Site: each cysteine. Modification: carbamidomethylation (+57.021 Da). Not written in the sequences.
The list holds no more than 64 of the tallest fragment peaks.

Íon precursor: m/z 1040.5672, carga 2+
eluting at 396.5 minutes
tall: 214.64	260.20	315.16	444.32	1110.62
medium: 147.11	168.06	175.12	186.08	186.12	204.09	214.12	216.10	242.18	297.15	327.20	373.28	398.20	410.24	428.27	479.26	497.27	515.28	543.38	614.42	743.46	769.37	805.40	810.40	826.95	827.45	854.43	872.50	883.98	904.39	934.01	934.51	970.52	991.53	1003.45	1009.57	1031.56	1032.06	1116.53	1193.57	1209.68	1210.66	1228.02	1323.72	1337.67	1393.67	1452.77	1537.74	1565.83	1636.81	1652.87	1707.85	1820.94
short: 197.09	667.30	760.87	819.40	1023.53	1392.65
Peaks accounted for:
  147.11 y1
  260.20 y2
  373.28 y3
  444.32 y4
  543.38 y5
  614.42 y6
  743.46 y7
  872.50 y8
  1009.57 y9
  1110.62 y10
  1209.68 y11
  1323.72 y12
  1452.77 y13
  1565.83 y14
  1652.87 y15
  826.95 y15^2+
  934.01 y17^2+
  214.12 b2
  315.16 b3
  515.28 b5
  970.52 b9
  1337.67 b12
  1537.74 b14
  769.37 b14^2+
  1636.81 b15
  1707.85 b16
  854.43 b16^2+
  1820.94 b17
  242.18 y2-H2O
  197.09 b2-NH3
  297.15 b3-H2O
  410.24 b4-H2O
  497.27 b5-H2O
  760.87 b14-NH3^2+
  810.40 b15-NH3^2+
  186.12 a2
  1031.56 prec-H2O^2+
  1032.06 prec-NH3^2+
  216.10 internal-NT
  827.45 y15^2+ 13C
  934.51 y17^2+ 13C
Putative peptide: VNTLSLENVTHEEAVAILK - almost certain
Formula: C91H154N24O31
Precursor mass error: -0.6 ppm
Bond coverage: 17 of 18
Measured neutral mass: 2079.120 Da
Stretches of unproven order: V1-N2

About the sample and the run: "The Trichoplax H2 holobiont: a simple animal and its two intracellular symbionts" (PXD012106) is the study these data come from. Material from Trichoplax sp. H2 was analysed. Sample conditions: material: whole animals. Proteins were digested with trypsin. Spectra from Q Exactive, fragmentation method HCD.